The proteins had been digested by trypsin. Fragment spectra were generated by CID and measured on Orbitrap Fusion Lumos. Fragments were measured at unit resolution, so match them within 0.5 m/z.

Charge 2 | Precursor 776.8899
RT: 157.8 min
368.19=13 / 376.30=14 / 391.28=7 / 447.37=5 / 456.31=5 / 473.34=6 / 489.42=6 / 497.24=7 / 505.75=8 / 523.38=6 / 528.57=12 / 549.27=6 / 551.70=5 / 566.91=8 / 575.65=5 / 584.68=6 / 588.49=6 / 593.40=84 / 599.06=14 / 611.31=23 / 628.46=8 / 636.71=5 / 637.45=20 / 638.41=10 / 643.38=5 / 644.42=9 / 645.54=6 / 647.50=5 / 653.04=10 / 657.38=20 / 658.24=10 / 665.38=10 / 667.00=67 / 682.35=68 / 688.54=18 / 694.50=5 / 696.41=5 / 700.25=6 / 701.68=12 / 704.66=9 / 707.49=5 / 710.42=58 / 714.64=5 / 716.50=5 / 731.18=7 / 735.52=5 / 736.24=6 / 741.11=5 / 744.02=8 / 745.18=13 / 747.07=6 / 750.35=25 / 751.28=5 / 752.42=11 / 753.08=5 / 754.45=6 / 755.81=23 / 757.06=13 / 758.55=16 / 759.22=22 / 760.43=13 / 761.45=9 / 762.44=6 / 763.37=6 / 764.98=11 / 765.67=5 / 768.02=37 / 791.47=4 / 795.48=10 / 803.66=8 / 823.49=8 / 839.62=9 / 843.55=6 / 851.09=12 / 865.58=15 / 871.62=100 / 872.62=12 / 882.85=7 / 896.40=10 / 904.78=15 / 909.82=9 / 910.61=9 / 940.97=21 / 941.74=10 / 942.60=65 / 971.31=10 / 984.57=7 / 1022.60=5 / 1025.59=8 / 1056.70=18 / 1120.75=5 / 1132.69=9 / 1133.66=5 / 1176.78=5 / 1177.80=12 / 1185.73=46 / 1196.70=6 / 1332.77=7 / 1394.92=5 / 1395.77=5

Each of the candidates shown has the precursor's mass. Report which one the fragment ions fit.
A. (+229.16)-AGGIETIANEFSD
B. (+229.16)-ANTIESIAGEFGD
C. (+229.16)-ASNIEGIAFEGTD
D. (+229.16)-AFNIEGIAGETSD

Answer: A
How many b and y ions match? 15 for A, 2 for B, 3 for C and 1 for D.

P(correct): 99%
Ions assigned:
mz,ion
368.19,y3+
497.24,y4+
611.31,y5+
657.38,b5+
658.24,b5+ M+1
682.35,y6+
758.55,b6+
768.02,prec-H2O++
795.48,y7+
843.55,a7+
871.62,b7+
872.62,b7+ M+1
896.40,y8+
942.60,b8+
1025.59,y9+
1056.70,b9+
1185.73,b10+
1332.77,b11+